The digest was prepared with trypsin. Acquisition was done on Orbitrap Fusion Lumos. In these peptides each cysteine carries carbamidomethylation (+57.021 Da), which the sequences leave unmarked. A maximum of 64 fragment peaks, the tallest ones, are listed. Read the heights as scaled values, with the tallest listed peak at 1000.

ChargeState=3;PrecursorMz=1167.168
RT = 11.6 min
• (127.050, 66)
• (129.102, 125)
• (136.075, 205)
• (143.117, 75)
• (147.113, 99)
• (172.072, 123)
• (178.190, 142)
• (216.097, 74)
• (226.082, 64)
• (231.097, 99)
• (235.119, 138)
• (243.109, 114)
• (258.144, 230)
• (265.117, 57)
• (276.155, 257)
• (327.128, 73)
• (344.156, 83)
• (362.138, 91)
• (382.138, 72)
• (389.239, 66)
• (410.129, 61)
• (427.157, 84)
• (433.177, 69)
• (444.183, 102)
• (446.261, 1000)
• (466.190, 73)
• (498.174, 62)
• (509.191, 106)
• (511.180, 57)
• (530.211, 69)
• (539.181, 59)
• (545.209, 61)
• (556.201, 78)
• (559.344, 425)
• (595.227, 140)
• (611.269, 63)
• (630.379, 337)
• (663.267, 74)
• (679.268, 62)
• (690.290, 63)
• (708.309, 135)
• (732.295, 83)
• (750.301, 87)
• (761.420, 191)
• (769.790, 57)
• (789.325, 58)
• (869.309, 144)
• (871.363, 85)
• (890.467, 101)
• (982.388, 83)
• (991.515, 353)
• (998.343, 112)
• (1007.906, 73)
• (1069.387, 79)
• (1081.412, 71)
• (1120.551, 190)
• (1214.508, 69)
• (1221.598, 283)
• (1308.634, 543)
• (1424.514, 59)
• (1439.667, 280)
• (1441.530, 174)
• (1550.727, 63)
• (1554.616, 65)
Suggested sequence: GNSNAECNPHCAELYTNQMSTETEMAIGIEK (0.99)
Formula: C141H223N41O55S4 | Monoisotopic mass: 3498.4796 Da | Share of listed intensity explained: 75% | Precursor neutral mass: 3498.482 Da
Labelled peaks:
y1 147.11
y2 276.16
y3 389.24
y4 446.26
y5 559.34
y6 630.38
y7 761.42
y8 890.47
y9 991.52
y10 1120.55
y11 1221.60
y12 1308.63
y13 1439.67
b2 172.07
b5 444.18
b10 1081.41
b13 1441.53
b14 1554.62
y1-H2O 129.10
y2-H2O 258.14
b5-NH3 427.16
b6-NH3 556.20
int. TN 216.10
int. TE 231.10
int. PH 235.12
int. NQ 243.11
int. YT 265.12
int. TNQ 344.16
int. TEM 362.14
int. TEMA 433.18
int. HCAE 498.17
int. CNPH 509.19
int. PHCAE 595.23
int. PHCAEL 708.31
imm(Y) 136.08